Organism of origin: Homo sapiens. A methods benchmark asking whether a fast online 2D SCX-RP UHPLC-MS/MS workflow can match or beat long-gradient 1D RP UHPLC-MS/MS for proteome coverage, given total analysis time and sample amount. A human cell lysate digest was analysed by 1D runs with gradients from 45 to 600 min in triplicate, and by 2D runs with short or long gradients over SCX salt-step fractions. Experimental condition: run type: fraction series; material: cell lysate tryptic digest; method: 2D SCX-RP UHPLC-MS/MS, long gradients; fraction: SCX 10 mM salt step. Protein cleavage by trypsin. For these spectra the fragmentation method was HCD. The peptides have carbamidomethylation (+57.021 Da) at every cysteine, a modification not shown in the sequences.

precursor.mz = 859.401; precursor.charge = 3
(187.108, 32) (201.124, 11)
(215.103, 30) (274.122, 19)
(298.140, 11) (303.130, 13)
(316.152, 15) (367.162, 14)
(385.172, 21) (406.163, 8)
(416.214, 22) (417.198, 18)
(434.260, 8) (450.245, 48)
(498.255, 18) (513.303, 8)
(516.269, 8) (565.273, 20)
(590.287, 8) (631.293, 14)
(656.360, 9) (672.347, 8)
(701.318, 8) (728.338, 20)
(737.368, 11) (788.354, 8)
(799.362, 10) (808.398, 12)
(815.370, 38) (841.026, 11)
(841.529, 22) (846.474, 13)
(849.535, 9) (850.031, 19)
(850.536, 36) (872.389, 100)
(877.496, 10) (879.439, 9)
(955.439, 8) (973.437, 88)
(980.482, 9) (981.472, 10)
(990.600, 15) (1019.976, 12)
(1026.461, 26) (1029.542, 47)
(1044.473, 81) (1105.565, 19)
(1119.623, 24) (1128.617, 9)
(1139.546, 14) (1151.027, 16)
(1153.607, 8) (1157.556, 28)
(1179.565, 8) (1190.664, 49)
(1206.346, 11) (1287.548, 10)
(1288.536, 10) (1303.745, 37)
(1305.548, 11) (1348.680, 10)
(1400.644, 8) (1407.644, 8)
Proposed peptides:
- DVTSLDWNSEGTLLATGSYDGFAR via the M+1 peak 85%
PTMs: none
Neutral mass: 2575.181 Da (M+1 peak)
Residues the ladder does not order: D1-V2, S4-L5, W7-T12, G21-R24
Annotated peaks:
187.108: a2
201.124: int. VT
215.103: b2
298.140: b3-18
316.152: b3
385.172: b4-18
417.198: int. TSLD
450.245: y4
498.255: b5-18
516.269: b5
565.273: y5
631.293: b6
728.338: y6
799.362: b7-18
815.370: y7
872.389: y8
973.437: y9
1026.461: y10-18
1044.473: y10
1139.546: y11-18
1157.556: y11
1287.548: b12-18
1288.536: b12-17
1305.548: b12
1400.644: b13-18